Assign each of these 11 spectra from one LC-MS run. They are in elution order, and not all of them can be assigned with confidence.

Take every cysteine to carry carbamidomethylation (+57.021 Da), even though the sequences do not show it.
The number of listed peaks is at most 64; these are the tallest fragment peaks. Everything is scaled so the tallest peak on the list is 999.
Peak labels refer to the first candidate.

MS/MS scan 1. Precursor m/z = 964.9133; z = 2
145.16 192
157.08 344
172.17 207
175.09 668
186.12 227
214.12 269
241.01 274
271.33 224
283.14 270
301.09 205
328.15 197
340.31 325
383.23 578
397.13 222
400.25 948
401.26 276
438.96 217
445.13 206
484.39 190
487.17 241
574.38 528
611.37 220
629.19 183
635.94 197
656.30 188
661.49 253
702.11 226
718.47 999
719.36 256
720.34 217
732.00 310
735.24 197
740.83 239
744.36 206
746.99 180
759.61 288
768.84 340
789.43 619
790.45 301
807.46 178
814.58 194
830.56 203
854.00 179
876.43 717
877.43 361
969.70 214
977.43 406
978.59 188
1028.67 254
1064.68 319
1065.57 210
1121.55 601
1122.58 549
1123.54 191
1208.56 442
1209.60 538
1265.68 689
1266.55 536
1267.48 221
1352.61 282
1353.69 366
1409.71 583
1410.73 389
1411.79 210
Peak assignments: 175.09 is y1 +R, 400.25 is y4 +PGA, 487.17 is y5 +S, 574.38 is y6 +S, 661.49 is y7 +S, 718.47 is y8 +G, 789.43 is y9 +A, 876.43 is y10 +S, 977.43 is y11 +T, 1064.68 is y12 +S, 1121.55 is y13 +G, 1208.56 is y14 +S, 1265.68 is y15 +G, 1352.61 is y16 +S, 1409.71 is y17 +G, 172.17 is b2 +GN, 157.08 is y1-H2O, 383.23 is y4-NH3, 328.15 is b4-H2O, 401.26 is y4 13C, 719.36 is y8 13C, 790.45 is y9 13C, 877.43 is y10 13C, 978.59 is y11 13C, 1065.57 is y12 13C, 1266.55 is y15 13C, 1410.73 is y17 13C
Call: GNSSSSGSGSGSTSAGSSSPGAR
P(correct): 0.99
Mods: none; Bonds covered: 16 of 22; Measured neutral mass: 1927.812 Da; Specificity: one end was not made by the enzyme

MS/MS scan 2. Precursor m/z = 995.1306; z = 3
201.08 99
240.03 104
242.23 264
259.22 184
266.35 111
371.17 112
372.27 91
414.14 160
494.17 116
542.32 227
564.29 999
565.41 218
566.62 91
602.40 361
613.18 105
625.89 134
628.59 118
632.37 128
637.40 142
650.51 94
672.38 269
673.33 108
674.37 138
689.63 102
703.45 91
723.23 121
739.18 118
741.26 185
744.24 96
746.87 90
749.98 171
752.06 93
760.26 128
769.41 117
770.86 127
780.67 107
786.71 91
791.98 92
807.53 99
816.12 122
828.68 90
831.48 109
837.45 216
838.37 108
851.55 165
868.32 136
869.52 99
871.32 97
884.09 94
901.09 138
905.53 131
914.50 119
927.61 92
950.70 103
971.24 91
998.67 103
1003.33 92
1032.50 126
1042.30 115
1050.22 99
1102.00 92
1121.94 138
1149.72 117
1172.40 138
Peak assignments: 602.40 is y6, 760.26 is y8 +AS, 831.48 is y9 +A, 1032.50 is y12 +GSG, 1042.30 is y23++, 1149.72 is y26++ +GSA, 905.53 is b18++, 259.22 is b2 or y2-NH3
Call: EELQAN(+0.98)GSAPAADKEEPAAAGSGAASPSAAEK
P(correct): 0.70
Lower-ranked matches: EELQANGSAPAADKEEPAAAGSGAASPSAAEK selected as M+1 (prob. 0.10); something else (prob. 0.20)
Measured neutral mass: 2982.370 Da

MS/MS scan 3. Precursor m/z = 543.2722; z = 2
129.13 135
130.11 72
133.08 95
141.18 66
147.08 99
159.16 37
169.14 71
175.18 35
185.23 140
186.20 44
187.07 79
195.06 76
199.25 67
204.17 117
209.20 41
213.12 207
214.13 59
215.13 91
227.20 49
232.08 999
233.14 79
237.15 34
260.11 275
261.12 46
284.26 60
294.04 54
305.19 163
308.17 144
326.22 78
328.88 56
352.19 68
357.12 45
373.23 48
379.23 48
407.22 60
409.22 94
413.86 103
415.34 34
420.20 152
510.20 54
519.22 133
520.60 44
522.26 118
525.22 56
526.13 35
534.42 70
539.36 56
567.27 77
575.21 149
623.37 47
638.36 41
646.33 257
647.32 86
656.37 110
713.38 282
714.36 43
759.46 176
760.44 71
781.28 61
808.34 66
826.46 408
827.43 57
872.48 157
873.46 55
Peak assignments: 147.08 is y1 +K, 204.17 is y2 +G, 305.19 is y3 +T, 420.20 is y4 +D, 519.22 is y5 +V, 656.37 is y6 +H, 713.38 is y7 +G, 826.46 is y8 +L, 413.86 is y8++, 260.11 is b2 +CV, 373.23 is b3 +L, 567.27 is b5 +GH, 781.28 is b7 +VD, 129.13 is y1-H2O, 187.07 is y2-NH3, 133.08 is a1, 232.08 is a2, 714.36 is y7 13C, 827.43 is y8 13C
Call: CVLGHVDTGK
P(correct): 0.99
Mods: only the fixed ones; Bonds covered: 8 of 9; Measured neutral mass: 1084.530 Da; Specificity: one end was not made by the enzyme

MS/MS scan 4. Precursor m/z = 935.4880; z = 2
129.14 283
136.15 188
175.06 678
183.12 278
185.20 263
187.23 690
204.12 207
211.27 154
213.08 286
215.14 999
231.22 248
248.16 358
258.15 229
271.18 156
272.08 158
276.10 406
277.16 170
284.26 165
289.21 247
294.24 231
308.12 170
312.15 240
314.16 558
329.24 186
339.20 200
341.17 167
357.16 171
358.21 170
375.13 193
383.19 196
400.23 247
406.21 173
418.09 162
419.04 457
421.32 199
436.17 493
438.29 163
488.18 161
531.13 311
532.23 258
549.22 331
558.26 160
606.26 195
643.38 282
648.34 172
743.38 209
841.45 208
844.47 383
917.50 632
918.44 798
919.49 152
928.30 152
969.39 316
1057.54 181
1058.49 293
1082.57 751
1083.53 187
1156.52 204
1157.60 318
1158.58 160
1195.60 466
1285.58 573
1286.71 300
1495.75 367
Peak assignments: 204.12 is y2 +GK, 406.21 is y4 +SD, 606.26 is y6 +SI, 743.38 is y7 +H, 844.47 is y8 +T, 1285.58 is y12, 643.38 is y12++, 215.14 is b2 +TI, 314.16 is b3 +V, 129.14 is y1-H2O, 187.23 is a2, 1286.71 is y12 13C
Call: TIVLASPGWTTHSISDGK
P(correct): 0.90
Mods: none; Bonds covered: 8 of 17; Measured neutral mass: 1868.961 Da; Specificity: one end was not made by the enzyme

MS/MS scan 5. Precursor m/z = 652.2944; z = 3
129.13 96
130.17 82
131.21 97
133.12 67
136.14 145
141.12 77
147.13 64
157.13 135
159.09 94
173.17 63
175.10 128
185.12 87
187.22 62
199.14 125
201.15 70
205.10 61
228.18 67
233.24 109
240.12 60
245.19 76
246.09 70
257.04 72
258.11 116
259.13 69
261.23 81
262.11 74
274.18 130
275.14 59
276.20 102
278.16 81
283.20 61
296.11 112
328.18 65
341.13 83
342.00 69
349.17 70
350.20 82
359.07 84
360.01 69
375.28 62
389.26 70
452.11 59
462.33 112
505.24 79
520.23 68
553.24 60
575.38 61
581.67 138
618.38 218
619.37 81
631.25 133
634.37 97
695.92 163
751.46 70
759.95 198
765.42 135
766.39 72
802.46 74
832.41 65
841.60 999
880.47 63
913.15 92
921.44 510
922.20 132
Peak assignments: none
Call: unidentified
Measured neutral mass: 1953.861 Da

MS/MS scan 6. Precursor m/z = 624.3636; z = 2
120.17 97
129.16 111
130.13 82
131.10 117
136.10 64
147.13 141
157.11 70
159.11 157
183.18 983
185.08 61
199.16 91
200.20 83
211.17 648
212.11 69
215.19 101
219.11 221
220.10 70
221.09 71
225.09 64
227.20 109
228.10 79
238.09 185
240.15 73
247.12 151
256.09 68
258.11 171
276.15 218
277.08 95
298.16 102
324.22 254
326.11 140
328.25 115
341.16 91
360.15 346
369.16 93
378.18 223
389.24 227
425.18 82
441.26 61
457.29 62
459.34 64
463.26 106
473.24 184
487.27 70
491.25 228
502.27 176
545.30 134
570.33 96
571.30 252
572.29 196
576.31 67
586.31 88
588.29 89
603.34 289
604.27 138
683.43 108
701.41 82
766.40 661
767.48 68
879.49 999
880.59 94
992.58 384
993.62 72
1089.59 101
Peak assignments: 147.13 is y1 +K, 276.15 is y2 +E, 389.24 is y3 +I, 502.27 is y4 +L, 603.34 is y5 +T, 766.40 is y6 +Y, 879.49 is y7 +L, 992.58 is y8 +L, 1089.59 is y9 +P, 545.30 is y9++, 159.11 is b2 +AS, 256.09 is b3 +P, 369.16 is b4 +L, 129.16 is y1-H2O, 258.11 is y2-H2O, 586.31 is y5-NH3, 238.09 is b3-H2O, 131.10 is a2, 341.16 is a4, 136.10 is imm. Y, 604.27 is y5 13C, 767.48 is y6 13C, 880.59 is y7 13C, 993.62 is y8 13C
Call: ASPLLYTLIEK
P(correct): 0.99
Mods: none; Bonds covered: 9 of 10; Measured neutral mass: 1246.713 Da; Specificity: one end was not made by the enzyme

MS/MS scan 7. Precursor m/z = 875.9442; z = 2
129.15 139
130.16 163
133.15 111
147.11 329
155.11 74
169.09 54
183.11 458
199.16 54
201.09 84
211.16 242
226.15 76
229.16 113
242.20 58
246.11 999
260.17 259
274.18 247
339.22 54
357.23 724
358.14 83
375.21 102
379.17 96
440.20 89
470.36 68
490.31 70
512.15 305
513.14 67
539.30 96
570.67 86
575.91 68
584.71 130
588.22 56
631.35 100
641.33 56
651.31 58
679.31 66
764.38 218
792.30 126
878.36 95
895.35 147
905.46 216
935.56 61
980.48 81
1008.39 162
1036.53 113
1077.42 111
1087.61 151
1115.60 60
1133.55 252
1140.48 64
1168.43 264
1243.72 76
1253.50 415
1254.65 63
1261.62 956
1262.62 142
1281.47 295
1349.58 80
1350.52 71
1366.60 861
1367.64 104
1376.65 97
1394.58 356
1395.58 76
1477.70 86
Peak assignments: none
Call: unknown
Measured neutral mass: 1749.874 Da

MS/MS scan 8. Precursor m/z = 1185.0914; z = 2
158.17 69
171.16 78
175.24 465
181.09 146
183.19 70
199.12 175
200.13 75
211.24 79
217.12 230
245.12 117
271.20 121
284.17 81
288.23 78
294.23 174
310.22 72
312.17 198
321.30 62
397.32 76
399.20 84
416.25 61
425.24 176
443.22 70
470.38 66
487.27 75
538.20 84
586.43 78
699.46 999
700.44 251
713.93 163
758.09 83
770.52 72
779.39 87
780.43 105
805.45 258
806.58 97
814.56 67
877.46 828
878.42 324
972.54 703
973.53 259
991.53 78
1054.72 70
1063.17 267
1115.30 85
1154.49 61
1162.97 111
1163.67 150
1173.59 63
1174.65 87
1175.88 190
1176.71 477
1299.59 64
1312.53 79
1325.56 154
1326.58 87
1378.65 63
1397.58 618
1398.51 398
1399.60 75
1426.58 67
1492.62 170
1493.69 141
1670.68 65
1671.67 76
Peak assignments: 175.24 is y1 +R, 288.23 is y2 +L, 416.25 is y3 +Q, 487.27 is y4 +A, 586.43 is y5 +V, 699.46 is y6 +L, 814.56 is y7 +D, 972.54 is y9 +SA, 1378.65 is y13, 1492.62 is y14 +N, 1063.17 is y20++, 245.12 is b2 +ML, 443.22 is b4 +PT, 877.46 is b8, 991.53 is b9 +N, 1397.58 is b13, 1670.68 is b16 +SAD, 158.17 is y1-NH3, 271.20 is y2-NH3, 399.20 is y3-NH3, 470.38 is y4-NH3, 425.24 is b4-H2O, 538.20 is b5-H2O, 217.12 is a2, 1175.88 is precursor-H2O++, 700.44 is y6 13C, 878.42 is b8 13C, 1398.51 is b13 13C, 1493.69 is y14 13C, 1671.67 is b16 13C
Call: MLPTIIADNAGYDSADLVAQLR with a sodium ion in place of a proton (+21.982 Da); the site is not settled
P(correct): 0.90
Measured neutral mass: 2368.168 Da

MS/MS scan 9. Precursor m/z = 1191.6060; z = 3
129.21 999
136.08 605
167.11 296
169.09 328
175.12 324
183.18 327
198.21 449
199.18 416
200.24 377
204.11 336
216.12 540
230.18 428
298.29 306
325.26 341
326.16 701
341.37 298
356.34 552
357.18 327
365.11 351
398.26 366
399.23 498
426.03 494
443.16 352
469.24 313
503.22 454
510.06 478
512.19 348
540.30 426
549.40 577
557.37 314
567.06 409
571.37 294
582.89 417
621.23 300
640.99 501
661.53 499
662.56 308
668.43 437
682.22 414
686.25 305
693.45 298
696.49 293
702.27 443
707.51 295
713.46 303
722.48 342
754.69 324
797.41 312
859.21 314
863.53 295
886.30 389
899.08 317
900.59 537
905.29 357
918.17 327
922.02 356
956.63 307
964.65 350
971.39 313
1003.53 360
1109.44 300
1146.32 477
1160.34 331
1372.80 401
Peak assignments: none
Call: not identified
Measured neutral mass: 3571.796 Da

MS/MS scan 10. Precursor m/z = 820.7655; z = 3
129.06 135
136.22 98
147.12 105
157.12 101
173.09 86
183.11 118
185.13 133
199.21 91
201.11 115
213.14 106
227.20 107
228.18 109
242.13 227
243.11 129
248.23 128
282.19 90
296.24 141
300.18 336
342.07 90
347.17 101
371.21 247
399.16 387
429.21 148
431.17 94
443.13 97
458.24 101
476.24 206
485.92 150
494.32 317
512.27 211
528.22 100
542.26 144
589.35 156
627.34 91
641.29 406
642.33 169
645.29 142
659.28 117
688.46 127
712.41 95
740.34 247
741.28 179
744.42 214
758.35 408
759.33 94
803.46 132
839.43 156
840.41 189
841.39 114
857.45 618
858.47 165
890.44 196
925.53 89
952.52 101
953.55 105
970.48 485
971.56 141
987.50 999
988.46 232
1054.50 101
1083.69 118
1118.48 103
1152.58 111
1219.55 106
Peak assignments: 147.12 is y1 +K, 248.23 is y2 +T, 347.17 is y3 +V, 476.24 is y4 +E, 589.35 is y5 +L, 688.46 is y6 +V, 803.46 is y7 +D, 890.44 is y8 +S, 987.50 is y9 +P, 494.32 is y9++, 1118.48 is y10 +M, 1219.55 is y11 +T, 228.18 is b2 +LN, 429.21 is b4 +SN, 659.28 is b6 +TQ(+0.98), 758.35 is b7 +V, 857.45 is b8 +V, 970.48 is b9 +L, 1083.69 is b10 +L, 129.06 is y1-H2O, 458.24 is y4-H2O, 512.27 is b5-H2O, 641.29 is b6-H2O, 740.34 is b7-H2O, 839.43 is b8-H2O, 840.41 is b8-NH3, 952.52 is b9-H2O, 1152.58 is b11-H2O, 642.33 is b6-H2O 13C, 759.33 is b7 13C, 841.39 is b8-NH3 13C, 858.47 is b8 13C, 971.56 is b9 13C, 988.46 is y9 13C
Call: LNSNTQ(+0.98)VVLLSATMPSDVLEVTK
P(correct): 0.50
Lower-ranked matches: LNSN(+0.98)TQVVLLSATMPSDVLEVTK (prob. 0.35); LN(+0.98)SNTQVVLLSATMPSDVLEVTK (prob. 0.10)
Measured neutral mass: 2459.275 Da

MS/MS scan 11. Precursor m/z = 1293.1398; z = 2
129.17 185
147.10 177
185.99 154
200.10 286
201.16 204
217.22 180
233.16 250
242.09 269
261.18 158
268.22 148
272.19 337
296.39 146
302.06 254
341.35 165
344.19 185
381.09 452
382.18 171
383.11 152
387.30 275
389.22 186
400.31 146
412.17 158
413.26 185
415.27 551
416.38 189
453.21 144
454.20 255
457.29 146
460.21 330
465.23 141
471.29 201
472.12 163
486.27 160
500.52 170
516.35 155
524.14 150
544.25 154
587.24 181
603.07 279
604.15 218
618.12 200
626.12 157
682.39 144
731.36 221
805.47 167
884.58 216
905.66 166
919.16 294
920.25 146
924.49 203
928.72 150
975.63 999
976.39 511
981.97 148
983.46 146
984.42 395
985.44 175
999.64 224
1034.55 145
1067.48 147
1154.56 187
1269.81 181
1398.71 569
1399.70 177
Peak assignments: 147.10 is y1 +K, 381.09 is y3 +FS, 682.39 is y6 +SDV, 984.42 is y9 +TSN, 1154.56 is y11 +GI, 1398.71 is y13 +PF, 261.18 is b2 +FL, 389.22 is b3 +Q, 460.21 is b4 +A, 731.36 is b7 +AEA, 233.16 is a2, 985.44 is y9 13C, 1399.70 is y13 13C
Call: FLQAAEAIDDIPFGITSNSDVFSK
P(correct): 0.90
Mods: none; Bonds covered: 10 of 23; Measured neutral mass: 2584.265 Da; Specificity: one end was not made by the enzyme

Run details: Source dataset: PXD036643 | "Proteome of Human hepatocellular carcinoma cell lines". The sample analysed here came from Homo sapiens. Recorded for this sample: run type: fraction series; strain: HCCLM3; material: cultured cells; health: hepatocellular carcinoma; medium: DMEM with 10% fetal bovine serum; extract: whole-cell lysate tryptic peptides, high-pH reversed-phase fractionated; fraction: 6. Digest: trypsin. Fragmentation was carried out by HCD, with Q Exactive HF as the instrument. MS2 resolution: low (0.5 m/z tolerance).